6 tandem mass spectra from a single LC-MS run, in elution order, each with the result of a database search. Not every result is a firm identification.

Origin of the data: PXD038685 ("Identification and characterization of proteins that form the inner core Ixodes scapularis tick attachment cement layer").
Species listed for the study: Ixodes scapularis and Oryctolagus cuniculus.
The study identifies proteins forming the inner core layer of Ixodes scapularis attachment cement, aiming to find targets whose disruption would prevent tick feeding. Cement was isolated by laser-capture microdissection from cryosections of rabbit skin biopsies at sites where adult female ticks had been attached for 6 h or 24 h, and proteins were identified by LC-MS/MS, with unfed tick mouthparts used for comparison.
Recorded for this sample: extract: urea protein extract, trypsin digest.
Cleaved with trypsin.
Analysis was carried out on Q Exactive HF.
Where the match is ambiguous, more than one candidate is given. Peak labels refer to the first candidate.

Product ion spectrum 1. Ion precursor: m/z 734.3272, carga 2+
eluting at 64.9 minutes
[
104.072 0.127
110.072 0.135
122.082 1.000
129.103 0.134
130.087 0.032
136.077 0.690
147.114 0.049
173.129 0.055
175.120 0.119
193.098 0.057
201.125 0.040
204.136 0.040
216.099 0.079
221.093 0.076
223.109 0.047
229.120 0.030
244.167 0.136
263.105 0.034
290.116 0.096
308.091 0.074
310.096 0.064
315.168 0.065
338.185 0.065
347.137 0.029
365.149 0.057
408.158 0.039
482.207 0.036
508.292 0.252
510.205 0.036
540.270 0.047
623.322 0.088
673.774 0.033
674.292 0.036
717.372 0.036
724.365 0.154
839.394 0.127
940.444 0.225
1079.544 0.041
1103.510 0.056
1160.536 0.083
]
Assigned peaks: 136.077 -> imm(Y) | 508.292 -> y4 | 940.444 -> y8 | 724.365 -> y6 | 839.394 -> y7 | 175.120 -> y1 | 290.116 -> b3-H2O | 623.322 -> y5 | 1160.536 -> y10 | 221.093 -> int. YG | 338.185 -> y2 | 193.098 -> int. YG-CO | 365.149 -> b4 | 1103.510 -> y9 | 510.205 -> b5-H2O | 347.137 -> b4-H2O
Candidate: GSYGYTDTN[+0.9840]GIYR [0.99]
PTMs: deamidation on N9; Backbone bonds with an ion: 9 of 12; Residues whose order the peaks leave open: G1-Y3, G10-I11

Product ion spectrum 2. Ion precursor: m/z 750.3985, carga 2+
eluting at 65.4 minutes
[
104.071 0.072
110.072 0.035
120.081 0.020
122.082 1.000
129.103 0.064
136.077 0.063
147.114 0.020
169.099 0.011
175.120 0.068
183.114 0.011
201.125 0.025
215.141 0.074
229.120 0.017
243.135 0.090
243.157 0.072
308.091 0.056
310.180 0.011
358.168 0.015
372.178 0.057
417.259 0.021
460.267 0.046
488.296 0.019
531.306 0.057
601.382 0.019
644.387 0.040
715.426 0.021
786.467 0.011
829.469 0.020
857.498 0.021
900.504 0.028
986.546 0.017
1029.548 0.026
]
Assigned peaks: 243.135 -> b2 | 215.141 -> a2 | 175.120 -> y1 | 372.178 -> b3 | 531.306 -> y5 | 460.267 -> y4 | 644.387 -> y6 | 900.504 -> y9 | 1029.548 -> y10 | 715.426 -> y7 | 829.469 -> y8
Candidate: LEEVEANALAGGK[+43.0058]R [0.80]

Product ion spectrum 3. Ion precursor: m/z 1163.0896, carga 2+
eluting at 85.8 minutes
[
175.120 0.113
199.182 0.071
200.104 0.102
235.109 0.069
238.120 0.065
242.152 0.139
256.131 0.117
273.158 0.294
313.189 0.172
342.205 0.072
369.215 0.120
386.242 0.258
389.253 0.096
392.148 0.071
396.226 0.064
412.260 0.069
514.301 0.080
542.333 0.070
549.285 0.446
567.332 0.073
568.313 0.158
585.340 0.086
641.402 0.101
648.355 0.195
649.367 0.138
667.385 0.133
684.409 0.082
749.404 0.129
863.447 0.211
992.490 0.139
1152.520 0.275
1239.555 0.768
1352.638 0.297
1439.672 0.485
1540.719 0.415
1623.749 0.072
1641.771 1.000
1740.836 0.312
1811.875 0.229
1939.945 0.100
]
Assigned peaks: 1641.771 -> y14 | 1239.555 -> y10 | 1439.672 -> y12 | 549.285 -> y4 | 1540.719 -> y13 | 1740.836 -> y15 | 1352.638 -> y11 | 273.158 -> b2 | 1152.520 -> y9 | 386.242 -> b3 | 1811.875 -> y16 | 863.447 -> y7 | 648.355 -> y5 | 313.189 -> int. LQA | 568.313 -> b5-NH3 | 242.152 -> int. LQ | 992.490 -> y8 | 667.385 -> b6-NH3 | 749.404 -> y6 | 369.215 -> b3-NH3 | 256.131 -> b2-NH3 | 175.120 -> y1 | 200.104 -> int. QA | 1939.945 -> y17 | 389.253 -> y3 | 585.340 -> b5 | 684.409 -> b6 | 514.301 -> b4 | 567.332 -> b5-H2O | 1623.749 -> y14-H2O | 412.260 -> int. LQAV
Candidate: TK[+43.0058]LQAVTTSLSC[+57.0215]ENTVC[+57.0215]TLR [0.90]
PTMs: carbamylation on K2, carbamidomethylation on C12 and carbamidomethylation on C17; Backbone bonds with an ion: 17 of 19; Residues whose order the peaks leave open: T1-K2, T18-L19

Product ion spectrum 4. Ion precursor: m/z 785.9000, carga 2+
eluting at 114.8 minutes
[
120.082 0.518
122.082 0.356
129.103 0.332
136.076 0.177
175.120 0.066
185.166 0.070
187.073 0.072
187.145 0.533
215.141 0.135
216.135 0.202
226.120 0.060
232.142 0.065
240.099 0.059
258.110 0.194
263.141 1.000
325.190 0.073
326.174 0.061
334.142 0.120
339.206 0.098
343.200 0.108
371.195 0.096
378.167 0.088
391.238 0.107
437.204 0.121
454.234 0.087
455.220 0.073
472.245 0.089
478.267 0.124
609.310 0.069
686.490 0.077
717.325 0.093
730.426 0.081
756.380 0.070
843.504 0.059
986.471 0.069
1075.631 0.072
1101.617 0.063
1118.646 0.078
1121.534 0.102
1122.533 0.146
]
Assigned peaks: 263.141 -> y2 | 187.145 -> a2 | 120.082 -> imm(F) | 216.135 -> int. SK | 258.110 -> int. QE | 215.141 -> b2 | 478.267 -> y4 | 343.200 -> b3 | 391.238 -> y3 | 371.195 -> int. IQE | 472.245 -> b4 | 378.167 -> int. TEF | 454.234 -> b4-H2O | 455.220 -> b4-NH3 | 325.190 -> b3-H2O | 756.380 -> y6 | 986.471 -> y8 | 609.310 -> y5 | 326.174 -> b3-NH3 | 240.099 -> int. QE-H2O
Candidate: TIQELTEFMSKPF [0.99]
PTMs: none; Backbone bonds with an ion: 9 of 12; Termini: one end was not made by the enzyme; Residues whose order the peaks leave open: T1-I2, T6-E7, P12-F13

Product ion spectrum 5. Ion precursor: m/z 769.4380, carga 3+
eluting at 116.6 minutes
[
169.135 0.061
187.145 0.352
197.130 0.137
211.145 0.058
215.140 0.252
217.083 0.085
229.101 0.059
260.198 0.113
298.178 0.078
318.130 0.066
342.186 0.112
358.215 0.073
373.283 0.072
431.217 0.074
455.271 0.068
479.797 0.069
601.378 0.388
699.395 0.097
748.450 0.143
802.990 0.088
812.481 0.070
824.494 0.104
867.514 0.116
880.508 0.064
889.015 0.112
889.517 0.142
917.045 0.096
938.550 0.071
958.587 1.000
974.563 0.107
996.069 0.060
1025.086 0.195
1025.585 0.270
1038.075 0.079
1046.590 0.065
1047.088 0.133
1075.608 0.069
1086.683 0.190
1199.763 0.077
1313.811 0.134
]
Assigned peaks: 958.587 -> y8 | 601.378 -> y5 | 187.145 -> y3++ | 215.140 -> b2 | 1086.683 -> y9 | 748.450 -> y6 | 889.517 -> y14++ isotope | 197.130 -> b2-H2O | 1313.811 -> y11 | 1047.088 -> y17++ isotope | 260.198 -> y2 | 889.015 -> y14++ | 342.186 -> int. PML | 824.494 -> y13++ | 699.395 -> int. PLFPML | 217.083 -> int. TD | 1038.075 -> y17-NH3++ | 298.178 -> b3-H2O | 1199.763 -> y10 | 431.217 -> b4 | 358.215 -> int. PLF | 373.283 -> y3 | 938.550 -> y15++ | 479.797 -> y8++ | 455.271 -> int. PLFP | 318.130 -> int. TTD | 1046.590 -> y17++ | 880.508 -> y14-NH3++ | 996.069 -> y16++ | 229.101 -> int. PM | 211.145 -> int. PL
Candidate: LTTDVEYK[+43.0058]NLKPLFPMLLK [0.90]
PTMs: carbamylation on K8; Backbone bonds with an ion: 13 of 18; Residues whose order the peaks leave open: L1-T2, Y7-K8, P12-L13, P15-M16, L18-K19

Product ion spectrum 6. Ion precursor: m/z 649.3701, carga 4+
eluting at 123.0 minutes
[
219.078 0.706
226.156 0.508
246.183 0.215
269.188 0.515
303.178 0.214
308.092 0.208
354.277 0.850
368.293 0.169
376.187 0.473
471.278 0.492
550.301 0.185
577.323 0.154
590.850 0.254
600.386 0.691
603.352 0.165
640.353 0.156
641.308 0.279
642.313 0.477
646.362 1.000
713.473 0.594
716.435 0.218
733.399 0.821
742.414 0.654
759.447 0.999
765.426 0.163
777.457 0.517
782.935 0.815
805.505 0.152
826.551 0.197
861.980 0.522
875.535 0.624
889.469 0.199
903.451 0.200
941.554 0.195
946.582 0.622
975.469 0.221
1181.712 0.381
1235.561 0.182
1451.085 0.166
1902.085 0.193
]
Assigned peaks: 646.362 -> b5 | 759.447 -> b6 | 733.399 -> y14++ | 782.935 -> y15++ | 742.414 -> b6-NH3 | 875.535 -> y8 | 946.582 -> y9 | 861.980 -> y17++ | 471.278 -> b8-H2O++ | 376.187 -> int. FLD | 590.850 -> y11++ | 246.183 -> y2 | 941.554 -> b8-H2O | 550.301 -> b15+++
Candidate: K[+43.0058]VFLDLLSAVGNNPHAAFGLQLVK [0.35]